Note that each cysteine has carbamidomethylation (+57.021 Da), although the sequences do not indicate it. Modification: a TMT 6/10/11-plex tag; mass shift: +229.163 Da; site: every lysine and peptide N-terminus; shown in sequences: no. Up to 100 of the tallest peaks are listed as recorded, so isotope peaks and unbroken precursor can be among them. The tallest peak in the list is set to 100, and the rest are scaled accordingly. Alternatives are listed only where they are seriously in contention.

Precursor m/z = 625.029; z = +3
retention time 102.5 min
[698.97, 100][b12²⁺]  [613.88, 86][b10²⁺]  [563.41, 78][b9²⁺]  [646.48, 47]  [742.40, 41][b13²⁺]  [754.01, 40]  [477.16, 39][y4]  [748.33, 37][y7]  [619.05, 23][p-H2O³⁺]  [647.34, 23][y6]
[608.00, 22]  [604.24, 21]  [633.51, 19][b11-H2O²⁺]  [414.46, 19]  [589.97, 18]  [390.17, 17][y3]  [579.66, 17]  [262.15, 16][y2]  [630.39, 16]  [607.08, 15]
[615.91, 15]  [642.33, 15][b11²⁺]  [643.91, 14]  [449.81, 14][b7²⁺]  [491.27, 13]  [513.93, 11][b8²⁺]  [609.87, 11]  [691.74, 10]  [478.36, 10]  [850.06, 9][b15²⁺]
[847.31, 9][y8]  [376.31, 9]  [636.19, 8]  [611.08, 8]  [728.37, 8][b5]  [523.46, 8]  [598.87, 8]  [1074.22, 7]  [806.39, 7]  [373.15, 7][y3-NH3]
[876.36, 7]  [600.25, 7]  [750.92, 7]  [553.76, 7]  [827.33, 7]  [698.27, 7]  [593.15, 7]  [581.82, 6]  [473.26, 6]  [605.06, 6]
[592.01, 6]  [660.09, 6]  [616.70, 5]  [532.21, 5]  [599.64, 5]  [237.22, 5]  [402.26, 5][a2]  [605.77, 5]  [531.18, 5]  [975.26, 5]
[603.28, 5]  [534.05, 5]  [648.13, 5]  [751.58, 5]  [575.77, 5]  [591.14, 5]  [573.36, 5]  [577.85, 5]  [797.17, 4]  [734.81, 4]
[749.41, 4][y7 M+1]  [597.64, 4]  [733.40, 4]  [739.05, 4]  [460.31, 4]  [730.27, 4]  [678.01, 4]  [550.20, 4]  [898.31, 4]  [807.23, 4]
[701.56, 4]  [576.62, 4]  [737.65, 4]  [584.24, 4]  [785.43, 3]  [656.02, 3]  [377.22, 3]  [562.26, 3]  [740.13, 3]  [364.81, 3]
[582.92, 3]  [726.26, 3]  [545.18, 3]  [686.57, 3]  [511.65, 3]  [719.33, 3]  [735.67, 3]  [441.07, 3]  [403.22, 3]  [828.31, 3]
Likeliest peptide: ISQAVVAQVTGISQSR (99%)
Theoretical neutral mass: 1872.0632 Da | Backbone bonds with an ion: 10 of 15 | Protein match: Homeobox-containing protein 1 (Hmbox1, Q8BJA3) | Residues whose order the peaks leave open: I1-V5, V6-A7

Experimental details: Origin (species): Mus musculus. Digested with trypsin. Peptide fragmentation: CID. The fragment scans are low resolution (about ±0.5 m/z).